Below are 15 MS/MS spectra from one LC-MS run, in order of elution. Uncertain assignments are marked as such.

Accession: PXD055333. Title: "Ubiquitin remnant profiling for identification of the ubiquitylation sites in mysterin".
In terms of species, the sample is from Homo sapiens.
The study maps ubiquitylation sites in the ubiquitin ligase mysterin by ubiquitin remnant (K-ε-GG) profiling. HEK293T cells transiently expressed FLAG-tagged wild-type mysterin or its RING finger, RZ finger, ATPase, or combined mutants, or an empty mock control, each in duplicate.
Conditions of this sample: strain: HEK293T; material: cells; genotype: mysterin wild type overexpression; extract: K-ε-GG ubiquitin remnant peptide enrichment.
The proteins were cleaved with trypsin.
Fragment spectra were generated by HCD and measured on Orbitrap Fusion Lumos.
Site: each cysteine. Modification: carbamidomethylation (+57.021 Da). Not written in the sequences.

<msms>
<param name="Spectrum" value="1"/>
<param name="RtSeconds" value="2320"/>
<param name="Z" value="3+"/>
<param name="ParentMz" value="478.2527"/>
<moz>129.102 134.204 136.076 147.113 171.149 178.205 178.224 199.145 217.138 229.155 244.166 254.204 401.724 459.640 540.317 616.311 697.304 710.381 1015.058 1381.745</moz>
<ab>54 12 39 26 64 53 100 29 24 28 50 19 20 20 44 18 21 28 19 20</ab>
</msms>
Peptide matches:
1) VVYSSK(+114.04)DPAQPK [good]
Monoisotopic mass: 1431.7358 Da; Precursor mass error: +0.3 ppm; Explained intensity: 45%; Cleavages seen: 4 of 11; From protein: Multidrug resistance-associated protein 1 (ABCC1, P33527); Position in protein: 275-286
Peak identities: 129.102 = y1-H2O, 136.076 = immonium Y, 147.113 = y1, 171.149 = a2, 199.145 = b2, 244.166 = y2, 540.317 = y5

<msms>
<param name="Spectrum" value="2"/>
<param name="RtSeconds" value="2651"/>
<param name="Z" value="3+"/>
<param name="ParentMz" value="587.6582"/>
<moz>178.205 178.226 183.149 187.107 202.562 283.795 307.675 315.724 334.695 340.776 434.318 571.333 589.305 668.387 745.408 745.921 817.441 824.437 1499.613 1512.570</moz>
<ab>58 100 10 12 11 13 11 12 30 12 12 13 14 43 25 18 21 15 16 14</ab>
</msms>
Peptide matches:
1) IGTPTRPCPLPPGK(+114.04)R [good]
Monoisotopic mass: 1759.9516 Da; Precursor mass error: +0.7 ppm; Explained intensity: 27%; Cleavages seen: 4 of 14; From protein: Epidermal growth factor receptor substrate 15 (EPS15, P42566); Position in protein: 775-789
Peak identities: 334.695 = y5++, 571.333 = y4, 668.387 = y5, 745.408 = y12++, 824.437 = y14++

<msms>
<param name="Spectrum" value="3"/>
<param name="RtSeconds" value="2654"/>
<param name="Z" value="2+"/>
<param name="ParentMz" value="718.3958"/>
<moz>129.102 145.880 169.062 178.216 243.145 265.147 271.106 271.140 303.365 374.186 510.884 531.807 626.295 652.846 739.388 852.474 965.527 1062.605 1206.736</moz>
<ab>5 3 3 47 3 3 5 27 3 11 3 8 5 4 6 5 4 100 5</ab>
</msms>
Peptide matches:
1) MK(+114.04)PILLQGHER [good]
Monoisotopic mass: 1434.7766 Da; Precursor mass error: +0.3 ppm; Explained intensity: 54%; Cleavages seen: 4 of 10; From protein: Eukaryotic translation initiation factor 3 subunit I (EIF3I, Q13347); Position in protein: 1-11
Peak identities: 374.186 = b2, 531.807 = y9++, 626.295 = y5, 739.388 = y6, 852.474 = y7, 1062.605 = y9

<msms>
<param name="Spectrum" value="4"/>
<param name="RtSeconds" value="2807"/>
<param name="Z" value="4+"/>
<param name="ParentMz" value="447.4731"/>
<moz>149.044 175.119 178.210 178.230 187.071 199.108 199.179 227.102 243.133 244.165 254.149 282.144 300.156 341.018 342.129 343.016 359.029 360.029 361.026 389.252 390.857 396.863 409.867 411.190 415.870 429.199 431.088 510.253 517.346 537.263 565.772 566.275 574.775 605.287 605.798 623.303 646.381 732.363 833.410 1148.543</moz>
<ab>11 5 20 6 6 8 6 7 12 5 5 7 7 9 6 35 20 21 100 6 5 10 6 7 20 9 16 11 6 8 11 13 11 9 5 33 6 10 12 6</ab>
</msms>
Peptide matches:
1) EGLELPEDEEEKK(+114.04)K [good]
2) EGLELPEDEEEK(+114.04)KK [speculative]
Monoisotopic mass: 1785.8632 Da; Precursor mass error: +0.0 ppm; Explained intensity: 31%; Cleavages seen: 8 of 13
Peak identities, taking the likeliest candidate: 187.071 = b2, 282.144 = b3-H2O, 300.156 = b3, 342.129 = int PED, 389.252 = y2, 411.190 = b4-H2O, 415.870 = y9+++, 429.199 = b4, 510.253 = y7++, 517.346 = y3, 565.772 = y8-H2O++, 566.275 = y8-H2O++ iso1, 574.775 = y8++, 623.303 = y9++, 1148.543 = y8

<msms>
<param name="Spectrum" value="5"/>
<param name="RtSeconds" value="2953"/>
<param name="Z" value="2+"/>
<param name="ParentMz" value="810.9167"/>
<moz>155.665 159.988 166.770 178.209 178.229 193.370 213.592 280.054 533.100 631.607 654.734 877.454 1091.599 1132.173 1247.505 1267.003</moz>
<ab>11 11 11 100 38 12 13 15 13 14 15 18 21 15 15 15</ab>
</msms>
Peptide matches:
1) ISEAETLCTK(+114.04)NLK [tentative]
2) ISEAETLCTKNLK(+114.04) [speculative]
Peak identities, taking the likeliest candidate: 877.454 = y6, 1091.599 = y8

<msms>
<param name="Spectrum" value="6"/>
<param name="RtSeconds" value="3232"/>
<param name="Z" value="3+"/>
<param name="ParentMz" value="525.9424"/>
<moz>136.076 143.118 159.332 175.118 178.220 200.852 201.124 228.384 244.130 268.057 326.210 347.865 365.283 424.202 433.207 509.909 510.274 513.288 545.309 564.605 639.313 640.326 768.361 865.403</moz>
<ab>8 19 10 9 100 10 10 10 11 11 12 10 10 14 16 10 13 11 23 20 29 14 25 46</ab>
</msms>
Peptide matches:
1) QIK(+114.04)NLPEETFSR [good]
Monoisotopic mass: 1574.8053 Da; Precursor mass error: +0.1 ppm; Explained intensity: 34%; Cleavages seen: 5 of 11; From protein: Huntingtin (HTT, P42858); Position in protein: 1731-1742
Peak identities: 175.118 = y1, 424.202 = y7-H2O++, 433.207 = y7++, 510.274 = y4, 639.313 = y5, 768.361 = y6, 865.403 = y7

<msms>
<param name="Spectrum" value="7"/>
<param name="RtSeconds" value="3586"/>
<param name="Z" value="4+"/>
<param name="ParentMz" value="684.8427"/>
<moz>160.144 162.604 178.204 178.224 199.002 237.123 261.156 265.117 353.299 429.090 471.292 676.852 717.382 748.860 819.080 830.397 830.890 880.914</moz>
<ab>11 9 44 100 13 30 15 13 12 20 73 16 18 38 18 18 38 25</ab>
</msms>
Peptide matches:
1) TYPK(+114.04)GYKPPDEGPSEYQTIPLNK [speculative]
2) TYPKGYK(+114.04)PPDEGPSEYQTIPLNK [speculative]
Peak identities, taking the likeliest candidate: 237.123 = a2, 261.156 = y2, 265.117 = b2, 471.292 = y4, 880.914 = b15++

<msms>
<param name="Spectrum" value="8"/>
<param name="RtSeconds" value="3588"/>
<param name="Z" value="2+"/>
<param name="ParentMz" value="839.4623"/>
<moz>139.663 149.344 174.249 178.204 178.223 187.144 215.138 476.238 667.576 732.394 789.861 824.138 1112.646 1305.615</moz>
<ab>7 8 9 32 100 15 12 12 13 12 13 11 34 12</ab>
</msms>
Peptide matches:
1) TIYTSPIK(+114.04)ALSNQK [tentative]
Peak identities: 187.144 = a2, 215.138 = b2, 476.238 = y4, 732.394 = y12++, 1112.646 = y9

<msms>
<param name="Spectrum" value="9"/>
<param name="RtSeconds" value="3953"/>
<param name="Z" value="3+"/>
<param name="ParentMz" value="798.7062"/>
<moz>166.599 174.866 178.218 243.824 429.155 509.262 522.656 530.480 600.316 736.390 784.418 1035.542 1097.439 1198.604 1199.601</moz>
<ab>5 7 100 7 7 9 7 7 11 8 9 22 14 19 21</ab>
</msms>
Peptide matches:
1) YPNNSMFNEVYGK(+114.04)NLTSSSK [good]
Monoisotopic mass: 2393.0958 Da; Precursor mass error: +0.4 ppm; Explained intensity: 37%; Cleavages seen: 5 of 19; From protein: Nonsense-mediated mRNA decay factor SMG7 (SMG7, Q92540); Position in protein: 944-963
Peak identities: 509.262 = y5, 736.390 = y7, 1035.542 = y9, 1097.439 = b9, 1198.604 = y10, 1199.601 = y10 iso1

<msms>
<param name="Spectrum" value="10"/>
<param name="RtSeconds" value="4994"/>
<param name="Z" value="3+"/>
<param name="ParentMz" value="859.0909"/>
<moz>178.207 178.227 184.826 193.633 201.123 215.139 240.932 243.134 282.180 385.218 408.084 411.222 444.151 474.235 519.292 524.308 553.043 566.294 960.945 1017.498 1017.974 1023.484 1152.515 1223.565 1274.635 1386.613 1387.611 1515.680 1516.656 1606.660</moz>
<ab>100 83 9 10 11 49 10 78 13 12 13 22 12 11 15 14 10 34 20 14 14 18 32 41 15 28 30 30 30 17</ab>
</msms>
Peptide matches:
1) LELSVLYK(+114.04)EYAEDDNIYQQK [good]
Monoisotopic mass: 2574.2490 Da; Precursor mass error: +0.7 ppm; Explained intensity: 52%; Cleavages seen: 9 of 19; From protein: Ubiquitin thioesterase OTUB1 (OTUB1, Q96FW1); Position in protein: 52-71
Peak identities: 201.123 = int LS, 215.139 = a2, 243.134 = b2, 519.292 = int LYK(+114.04), 524.308 = b5-H2O, 566.294 = y4, 960.945 = y14++, 1017.498 = y15++, 1023.484 = y8, 1152.515 = y9, 1223.565 = y10, 1386.613 = y11, 1387.611 = y11 iso1, 1515.680 = y12

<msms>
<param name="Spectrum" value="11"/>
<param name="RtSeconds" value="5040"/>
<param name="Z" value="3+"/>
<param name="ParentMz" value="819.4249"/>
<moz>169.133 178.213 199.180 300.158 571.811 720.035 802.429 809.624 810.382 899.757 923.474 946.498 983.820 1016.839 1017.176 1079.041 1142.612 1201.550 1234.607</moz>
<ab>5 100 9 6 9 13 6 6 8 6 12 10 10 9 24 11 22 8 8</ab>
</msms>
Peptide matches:
1) AEVLK(+114.04)SEDGASLPVMDLTELPK [tentative]
Peak identities: 300.158 = b3, 571.811 = y10++, 946.498 = y8, 1079.041 = y19++, 1142.612 = y10, 1201.550 = b11

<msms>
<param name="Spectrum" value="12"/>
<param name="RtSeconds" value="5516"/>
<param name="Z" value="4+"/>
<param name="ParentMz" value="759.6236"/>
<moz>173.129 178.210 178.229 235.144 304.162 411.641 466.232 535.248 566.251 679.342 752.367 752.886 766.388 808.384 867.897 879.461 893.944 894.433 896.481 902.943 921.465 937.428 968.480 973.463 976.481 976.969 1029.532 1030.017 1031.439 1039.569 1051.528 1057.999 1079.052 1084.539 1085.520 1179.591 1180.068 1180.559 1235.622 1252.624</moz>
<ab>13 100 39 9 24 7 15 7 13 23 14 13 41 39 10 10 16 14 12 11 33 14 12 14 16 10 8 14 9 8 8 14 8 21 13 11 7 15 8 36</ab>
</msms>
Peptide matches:
1) WNK(+114.04)VIHCTVPPGVDSFYLEIFDER [good]
Monoisotopic mass: 3034.4647 Da; Precursor mass error: +0.2 ppm; Explained intensity: 42%; Cleavages seen: 9 of 23; From protein: Toll-interacting protein (TOLLIP, Q9H0E2); Position in protein: 100-123
Peak identities: 304.162 = y2, 466.232 = int PPGVD, 566.251 = y4, 679.342 = y5, 752.367 = b12++, 808.384 = y6, 893.944 = b15-H2O++, 894.433 = b15-NH3++, 902.943 = b15++, 921.465 = y7, 976.481 = b16++, 1057.999 = b17++, 1084.539 = y8, 1235.622 = b20++, 1252.624 = b9

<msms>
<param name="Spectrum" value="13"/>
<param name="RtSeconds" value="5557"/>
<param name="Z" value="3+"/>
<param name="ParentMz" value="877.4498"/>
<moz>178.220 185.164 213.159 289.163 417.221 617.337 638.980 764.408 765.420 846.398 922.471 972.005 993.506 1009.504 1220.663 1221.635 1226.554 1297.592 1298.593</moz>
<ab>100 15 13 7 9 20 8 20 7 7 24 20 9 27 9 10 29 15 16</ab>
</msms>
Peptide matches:
1) VILK(+114.04)NFLYDIAGCSGTFTVQNR [good]
Monoisotopic mass: 2629.3323 Da; Precursor mass error: -1.8 ppm; Explained intensity: 56%; Cleavages seen: 10 of 21; From protein: GMP synthase [glutamine-hydrolyzing] (GMPS, P49915); Position in protein: 201-222
Peak identities: 185.164 = a2, 213.159 = b2, 289.163 = y2, 417.221 = y3, 617.337 = y5, 764.408 = y6, 922.471 = y8, 1009.504 = y9, 1220.663 = b9, 1226.554 = y11, 1297.592 = y12, 1298.593 = y12 iso1

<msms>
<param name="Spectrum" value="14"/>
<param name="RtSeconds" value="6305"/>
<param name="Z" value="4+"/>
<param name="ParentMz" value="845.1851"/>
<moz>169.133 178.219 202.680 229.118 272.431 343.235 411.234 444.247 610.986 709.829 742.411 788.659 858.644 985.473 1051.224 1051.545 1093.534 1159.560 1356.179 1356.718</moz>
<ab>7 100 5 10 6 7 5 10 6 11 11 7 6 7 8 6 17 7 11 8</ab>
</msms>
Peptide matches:
1) VEPVGNAPLLALVHK(+114.04)MNNCLSQMEQFPVK [tentative]
Peak identities: 229.118 = b2, 343.235 = y3, 1093.534 = y9, 1356.179 = y22++

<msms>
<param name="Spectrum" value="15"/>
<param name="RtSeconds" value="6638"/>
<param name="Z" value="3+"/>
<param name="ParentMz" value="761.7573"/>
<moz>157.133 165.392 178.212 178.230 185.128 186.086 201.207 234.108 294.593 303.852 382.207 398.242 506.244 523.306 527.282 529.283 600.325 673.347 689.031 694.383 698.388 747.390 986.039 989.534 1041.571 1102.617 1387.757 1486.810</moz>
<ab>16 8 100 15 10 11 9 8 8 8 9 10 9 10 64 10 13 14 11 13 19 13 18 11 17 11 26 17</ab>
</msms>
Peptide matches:
1) ALQSVGQIVGEVLK(+114.04)QLTEEK [good]
Monoisotopic mass: 2282.2482 Da; Precursor mass error: +0.8 ppm; Explained intensity: 37%; Cleavages seen: 8 of 19; From protein: 26S proteasome regulatory subunit 10B (PSMC6, P62333); Position in protein: 49-68
Peak identities: 157.133 = a2, 185.128 = b2, 382.207 = b4-H2O, 398.242 = int VGQI, 506.244 = y4, 694.383 = y11++, 747.390 = y6, 986.039 = y17++, 989.534 = y7, 1041.571 = y18-NH3++, 1102.617 = y8, 1387.757 = y11, 1486.810 = y12